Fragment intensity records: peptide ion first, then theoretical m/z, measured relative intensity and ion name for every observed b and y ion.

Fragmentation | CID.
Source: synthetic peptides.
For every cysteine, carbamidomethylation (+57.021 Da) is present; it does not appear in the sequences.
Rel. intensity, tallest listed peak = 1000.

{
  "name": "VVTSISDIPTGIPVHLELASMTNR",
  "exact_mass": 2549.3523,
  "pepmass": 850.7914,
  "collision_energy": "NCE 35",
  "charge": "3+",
  "mass_to_charge": [261.129,289.162,300.192,340.163,387.224,390.210,396.705,461.227,500.308,517.769,521.250,586.298,587.340,608.282,679.319,684.359,702.367,740.901,758.922,769.411,792.403,815.451,815.464,819.935,868.462,879.985,912.504,921.446,936.527,972.046,982.517,1015.562,1034.530,1070.573,1081.082,1082.575,1131.606,1171.589,1183.657,1270.657,1280.710,1367.710,1379.778],
  "height": [8,3,5,10,17,12,7,2,79,3,11,28,16,27,26,346,54,16,2,24,33,107,107,35,1000,3,1,13,11,16,245,3,14,64,7,108,5,9,64,16,6,28,4],
  "ann": ["y4^2","y2","b3","y6^2","b4","y3","y7^2","y8^2","b5","y9^2","y4","y10^2","b6","y5","y6","y12^2","b7","y13^2","b15^2","y14^2","y7","b8","b16^2","y15^2","y16^2","b17^2","b9","y8","b18^2","b19^2","y18^2","b20^2","y9","b11","b21^2","y20^2","b22^2","y10","b12","y11","b13","y12","b14"]
}

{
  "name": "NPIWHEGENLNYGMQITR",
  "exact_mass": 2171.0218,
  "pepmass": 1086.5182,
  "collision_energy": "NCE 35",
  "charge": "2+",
  "mass_to_charge": [325.187,389.251,511.266,517.309,539.241,548.284,595.783,605.306,648.325,648.350,652.805,698.338,705.371,734.336,762.847,762.859,777.368,831.389,834.389,868.435,924.428,948.939,963.432,980.970,982.477,999.462,1077.475,1190.559,1209.604,1304.602,1338.647,1395.669,1467.665,1524.687,1524.711,1655.727,1997.917],
  "height": [4,4,24,195,3,10,7,121,14,14,23,10,40,9,9,9,8,7,652,27,8,31,10,22,274,11,206,1000,88,28,7,7,3,8,8,112,74],
  "ann": ["b3","y3","b4","y4","b9^2","y9^2","b10^2","y10^2","b5","y5","b11^2","y12^2","y6","b12^2","b13^2","y13^2","b6","y14^2","b7","y7","y15^2","b16^2","b8","y16^2","y8","b17^2","b9","b10","y10","b11","y11","y12","b12","b13","y13","b14","b17"]
}

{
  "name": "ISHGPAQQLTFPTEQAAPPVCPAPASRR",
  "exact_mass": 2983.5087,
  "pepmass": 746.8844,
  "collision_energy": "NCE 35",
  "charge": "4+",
  "mass_to_charge": [252.149,282.150,293.675,329.193,338.182,346.180,377.720,395.204,403.217,410.209,450.575,457.735,466.751,489.289,492.257,493.261,507.269,517.275,555.795,563.294,569.958,586.342,590.809,602.309,604.322,639.840,651.332,657.379,675.359,685.014,689.859,691.352,722.709,739.388,754.381,754.432,765.395,803.910,808.081,818.410,819.411,854.433,864.111,889.447,902.960,914.463,928.805,932.495,937.473,957.815,976.494,986.500,1033.542,1036.034,1083.560,1147.589,1164.576,1180.611,1200.094,1207.636,1248.621,1278.674,1324.174,1349.711,1378.711,1436.220,1507.754,1777.887],
  "height": [1,1,1,3,8,7,12,2,22,38,8,30,36,4,4,11,2,64,13,15,4,7,132,860,638,475,213,4,289,24,43,37,21,79,6,6,5,102,4,93,74,189,9,161,1000,5,12,44,1,3,194,2,64,11,30,6,7,227,1,2,1,1,1,1,5,1,6,1],
  "ann": ["y7^3","b6^2","y5^2","y6^2","b3","b7^2","y7^2","b4","y11^3","b8^2","y13^3","y8^2","b9^2","y4","b5","y14^3","y9^2","b10^2","y10^2","b6","y16^3","y5","b11^2","y17^3","y11^2","y12^2","y18^3","y6","y13^2","y19^3","b13^2","b7","y20^3","y14^2","b14^2","y7","y21^3","y15^2","y22^3","b15^2","b8","y16^2","y24^3","b17^2","y17^2","y8","y26^3","b9","b27^3","y27^3","y18^2","b19^2","b10","b20^2","y20^2","y21^2","b22^2","b11","b23^2","y11","b24^2","y12","y25^2","y13","b13","y27^2","b14","b17"]
}

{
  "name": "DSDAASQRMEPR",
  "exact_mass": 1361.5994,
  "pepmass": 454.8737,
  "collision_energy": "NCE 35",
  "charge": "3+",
  "mass_to_charge": [175.119,201.111,203.066,266.631,272.172,318.093,344.682,389.130,401.214,408.711,452.227,460.167,481.703,487.745,523.264,532.255,546.225,547.199,580.777,594.751,624.294,675.258,831.359],
  "height": [106,2,136,2,237,101,47,113,17,75,4,16,8,614,500,67,45,12,1000,3,34,12,1],
  "ann": ["y1","y3^2","b2","y4^2","y2","b3","y5^2","b4","y3","y6^2","y7^2","b5","b9^2","y8^2","y9^2","y4","b10^2","b6","y10^2","b11^2","y11^2","b7","b8"]
}

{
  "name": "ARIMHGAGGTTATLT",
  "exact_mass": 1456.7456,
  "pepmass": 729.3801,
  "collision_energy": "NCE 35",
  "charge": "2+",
  "mass_to_charge": [228.146,233.150,334.197,341.230,369.197,397.708,405.234,426.219,472.270,476.743,506.282,527.267,559.269,562.785,607.330,609.329,613.309,615.811,664.351,666.350,669.851,737.388,792.410,794.409,849.431,851.430,952.478,986.490,1053.526,1117.531,1124.563,1225.611,1230.615,1338.695],
  "height": [9,4,4,14,10,8,5,10,56,18,8,45,2,186,7,156,654,3,7,31,1000,62,12,32,53,27,44,60,29,11,81,24,14,3],
  "ann": ["b2","y2","y3","b3","b7^2","b8^2","y4","b9^2","b4","b10^2","y5","b11^2","y12^2","b12^2","y6","b5","b13^2","y13^2","y7","b6","b14^2","b7","y9","b8","y10","b9","b10","y11","b11","y12","b12","b13","y13","b14"]
}

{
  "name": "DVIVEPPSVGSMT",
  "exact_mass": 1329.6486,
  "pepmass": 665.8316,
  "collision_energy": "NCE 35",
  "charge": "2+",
  "mass_to_charge": [215.103,251.106,328.187,338.138,395.159,427.255,494.228,556.298,581.260,653.350,678.313,750.403,775.365,837.435,904.408,936.504,993.525,1003.477,1080.557,1116.561,1211.598,1215.629],
  "height": [23,6,83,4,16,95,23,576,25,66,20,14,1000,27,147,42,7,34,14,7,12,2],
  "ann": ["b2","y2","b3","y3","y4","b4","y5","b5","y6","b6","y7","b7","y8","b8","y9","b9","b10","y10","b11","y11","b12","y12"]
}

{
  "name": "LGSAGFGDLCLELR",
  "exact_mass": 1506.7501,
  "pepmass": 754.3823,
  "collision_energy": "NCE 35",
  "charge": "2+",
  "mass_to_charge": [258.145,288.203,329.182,386.203,417.246,488.250,530.330,533.272,561.784,590.293,590.295,625.814,669.330,690.360,697.840,705.320,803.444,818.404,918.471,975.493,978.435,1091.519,1122.561,1179.583,1220.562,1250.620,1333.646,1337.652,1394.673],
  "height": [14,105,22,27,114,39,128,63,56,85,85,124,192,321,93,161,263,46,206,1000,40,37,290,425,75,34,41,6,12],
  "ann": ["b3","y2","b4","b5","y3","y8^2","y4","b6","y9^2","b7","y10^2","y11^2","y12^2","y5","y13^2","b8","y6","b9","y7","y8","b10","b11","y9","y10","b12","y11","b13","y12","y13"]
}

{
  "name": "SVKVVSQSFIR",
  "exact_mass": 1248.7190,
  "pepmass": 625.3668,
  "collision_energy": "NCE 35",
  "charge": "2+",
  "mass_to_charge": [175.119,187.108,257.173,288.203,315.203,369.201,414.271,435.271,468.269,481.769,513.340,522.303,532.317,538.311,581.851,600.372,650.362,728.430,737.394,815.462,836.462,935.531,962.531,1063.626,1075.615],
  "height": [6,9,3,34,73,2,503,43,9,6,210,105,887,9,36,49,120,31,521,34,1000,555,24,70,90],
  "ann": ["y1","b2","b5^2","y2","b3","y6^2","b4","y3","y8^2","b9^2","b5","y4","y9^2","b10^2","y10^2","b6","y5","b7","y6","b8","y7","y8","b9","y9","b10"]
}

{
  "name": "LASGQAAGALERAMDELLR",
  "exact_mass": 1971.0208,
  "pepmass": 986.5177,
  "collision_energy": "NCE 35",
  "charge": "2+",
  "mass_to_charge": [288.203,329.182,401.287,457.241,528.278,530.330,563.304,599.315,623.335,645.357,656.336,658.853,664.343,687.364,722.882,727.373,758.401,776.397,786.378,822.430,840.457,842.920,847.434,850.941,894.457,899.462,929.976,969.500,1003.535,1125.601,1132.578,1196.638,1245.662,1316.699,1327.679,1373.721,1442.706,1444.758,1515.795,1571.748,1643.853,1684.832,1700.875,1797.916],
  "height": [19,4,77,11,15,696,5,14,5,60,9,9,4,17,27,14,39,28,22,36,14,22,106,68,56,13,37,98,101,55,6,21,21,16,42,55,1000,37,7,96,1,39,1,98],
  "ann": ["y2","b4","y3","b5","b6","y4","b12^2","b7","y10^2","y5","b8","y11^2","b14^2","y12^2","y13^2","b9","y14^2","y6","b16^2","y15^2","b10","b17^2","y7","y16^2","y17^2","b18^2","y18^2","b11","y8","b12","y9","b13","y10","y11","b14","y12","b15","y13","y14","b16","y15","b17","y16","b18"]
}

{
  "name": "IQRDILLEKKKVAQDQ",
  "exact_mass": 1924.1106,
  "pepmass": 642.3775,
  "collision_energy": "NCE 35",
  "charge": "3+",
  "mass_to_charge": [242.150,257.143,262.103,313.685,370.227,390.162,398.251,408.732,426.769,461.199,472.780,491.290,513.278,537.301,555.338,560.267,593.843,619.385,626.362,650.385,683.432,688.362,706.927,732.967,739.446,764.441,768.485,816.457,832.515,842.491,852.530,890.028,906.521,944.552,981.573,1073.595,1109.668,1186.679,1237.763,1464.926],
  "height": [3,11,31,9,17,10,13,21,16,13,82,10,93,14,162,29,1000,135,67,2,61,62,65,143,138,9,128,105,242,12,95,351,1,23,192,16,38,5,6,1],
  "ann": ["b2","b4^2","y2","b5^2","b6^2","y3","b3","y7^2","b7^2","y4","y8^2","b8^2","b4","y9^2","b9^2","y5","y10^2","b10^2","b5","y11^2","b11^2","y6","y12^2","b12^2","b6","y13^2","b13^2","y7","b14^2","y14^2","b7","b15^2","y15^2","y8","b8","y9","b9","y10","b10","b12"]
}

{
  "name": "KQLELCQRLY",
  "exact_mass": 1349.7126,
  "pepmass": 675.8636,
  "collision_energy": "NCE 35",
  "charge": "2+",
  "mass_to_charge": [257.161,295.165,370.181,370.245,450.734,451.266,491.245,499.287,579.325,612.372,739.356,772.402,852.440,900.461,981.482,1056.562,1094.566,1169.646,1222.625],
  "height": [39,87,514,514,43,107,47,151,67,920,710,115,406,73,1000,885,340,257,636],
  "ann": ["b2","y2","y5^2","b3","b7^2","y3","y7^2","b4","y4","b5","y5","b6","y6","b7","y7","b8","y8","b9","y9"]
}

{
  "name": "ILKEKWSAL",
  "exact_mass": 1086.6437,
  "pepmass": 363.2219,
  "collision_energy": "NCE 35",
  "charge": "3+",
  "mass_to_charge": [132.102,203.139,227.175,242.660,290.171,306.708,399.747,431.245,443.263,476.250,478.782,484.313,487.787,604.345,612.408,733.388,798.487],
  "height": [184,18,159,14,14,57,23,345,24,7,830,7,1000,7,12,13,1],
  "ann": ["y1","y2","b2","b4^2","y3","b5^2","b6^2","y7^2","b7^2","y4","b8^2","b4","y8^2","y5","b5","y6","b6"]
}